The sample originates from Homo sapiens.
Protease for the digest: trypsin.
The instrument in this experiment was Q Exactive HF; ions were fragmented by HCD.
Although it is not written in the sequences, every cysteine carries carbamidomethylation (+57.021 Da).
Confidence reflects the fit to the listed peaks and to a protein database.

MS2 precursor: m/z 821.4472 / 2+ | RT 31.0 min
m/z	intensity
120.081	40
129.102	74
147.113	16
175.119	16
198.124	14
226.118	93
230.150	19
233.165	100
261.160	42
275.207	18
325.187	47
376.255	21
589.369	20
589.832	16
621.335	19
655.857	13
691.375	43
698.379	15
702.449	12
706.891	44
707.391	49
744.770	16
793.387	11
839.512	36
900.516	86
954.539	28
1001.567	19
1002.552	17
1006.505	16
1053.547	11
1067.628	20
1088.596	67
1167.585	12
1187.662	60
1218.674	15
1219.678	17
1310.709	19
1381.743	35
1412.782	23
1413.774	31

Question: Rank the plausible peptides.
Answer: FIADQLDHLNVTKK - 90%

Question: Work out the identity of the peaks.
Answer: immonium F at 120.081, y1-H2O at 129.102, y1 at 147.113, a2 at 233.165, b2 at 261.160, y2 at 275.207, y3 at 376.255, y5 at 589.369, y10-NH3 2+ at 589.832, y11 2+ at 655.857, y12 2+ at 691.375, y6 at 702.449, y7 at 839.512, y8 at 954.539, b9 at 1053.547, y9 at 1067.628, b10 at 1167.585, y11 at 1310.709, y12 at 1381.743

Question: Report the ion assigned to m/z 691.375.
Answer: m/z 691.375 is assigned as y12 2+, that is, the last 12 residues (ADQLDHLNVTKK), charge 2+.

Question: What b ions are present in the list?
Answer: b2, b9 and b10.

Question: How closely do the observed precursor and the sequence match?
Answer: The calculated m/z is 821.4516, so the error is -5.3 ppm.

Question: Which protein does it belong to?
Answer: Large ribosomal subunit protein mL63 (MRPL57, Q9BQC6), residues 87 to 100.